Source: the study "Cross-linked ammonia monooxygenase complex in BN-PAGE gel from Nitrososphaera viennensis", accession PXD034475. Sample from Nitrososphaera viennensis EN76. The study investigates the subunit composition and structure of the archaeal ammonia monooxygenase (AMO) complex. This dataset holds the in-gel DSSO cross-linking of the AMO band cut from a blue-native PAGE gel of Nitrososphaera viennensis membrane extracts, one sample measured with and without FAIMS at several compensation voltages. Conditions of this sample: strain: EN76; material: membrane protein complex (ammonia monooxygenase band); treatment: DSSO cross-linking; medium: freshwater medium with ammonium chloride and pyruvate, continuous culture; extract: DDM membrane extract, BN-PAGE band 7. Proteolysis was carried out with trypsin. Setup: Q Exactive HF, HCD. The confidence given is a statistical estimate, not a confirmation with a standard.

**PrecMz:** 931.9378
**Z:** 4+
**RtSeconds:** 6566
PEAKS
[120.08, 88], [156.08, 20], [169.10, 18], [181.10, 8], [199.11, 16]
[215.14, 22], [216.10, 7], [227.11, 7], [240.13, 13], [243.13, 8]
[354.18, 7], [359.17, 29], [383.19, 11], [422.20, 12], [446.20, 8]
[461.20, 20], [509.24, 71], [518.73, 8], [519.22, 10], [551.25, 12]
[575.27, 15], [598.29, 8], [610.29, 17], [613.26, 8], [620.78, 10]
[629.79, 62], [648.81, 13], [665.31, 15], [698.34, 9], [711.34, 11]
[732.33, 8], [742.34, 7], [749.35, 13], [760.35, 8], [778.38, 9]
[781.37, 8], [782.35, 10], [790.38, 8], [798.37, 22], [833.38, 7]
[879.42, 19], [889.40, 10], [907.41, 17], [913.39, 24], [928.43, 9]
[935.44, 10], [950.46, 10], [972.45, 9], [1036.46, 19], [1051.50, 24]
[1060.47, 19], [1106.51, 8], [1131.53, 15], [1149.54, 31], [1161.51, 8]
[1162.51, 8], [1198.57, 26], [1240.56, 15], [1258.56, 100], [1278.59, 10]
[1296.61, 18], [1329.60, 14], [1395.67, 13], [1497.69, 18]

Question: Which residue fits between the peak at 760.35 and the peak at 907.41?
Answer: Gap 147.06: phenylalanine (F), residue mass 147.07.

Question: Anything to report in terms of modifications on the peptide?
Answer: No modifications to list.

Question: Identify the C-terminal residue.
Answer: Histidine, written H.

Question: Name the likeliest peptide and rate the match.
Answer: EIGTSSGQFELFVTTANSPFNPAAPTFDSTTPANAH
Certainty: 99%

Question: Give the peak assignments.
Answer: imm(F) (120.08); y1 (156.08); internal PA (169.10); internal PT-H2O (181.10); internal PT (199.11); a2 (215.14); y2 (227.11); internal PAA (240.13); b2 (243.13); internal NPAA (354.18); internal PFN (359.17); b4-H2O (383.19); internal NSPF (446.20); internal PTFD (461.20); y5 (509.24); internal PFNPAA (598.29); y6 (610.29); y12-H2O++ (620.78); y12++ (629.79); y13++ (665.31); y7 (711.34); b8-H2O (742.34); y15++ (749.35); b8 (760.35); y8 (798.37); a9 (879.42); b9-H2O (889.40); b9 (907.41); y9 (913.39); y18++ (928.43); b10 (1036.46); y10 (1060.47); b11-H2O (1131.53); b11 (1149.54); y11 (1161.51); y11 iso1 (1162.51); y12-H2O (1240.56); y12 (1258.56); b12-H2O (1278.59); b12 (1296.61); y13 (1329.60); b13 (1395.67); y15 (1497.69)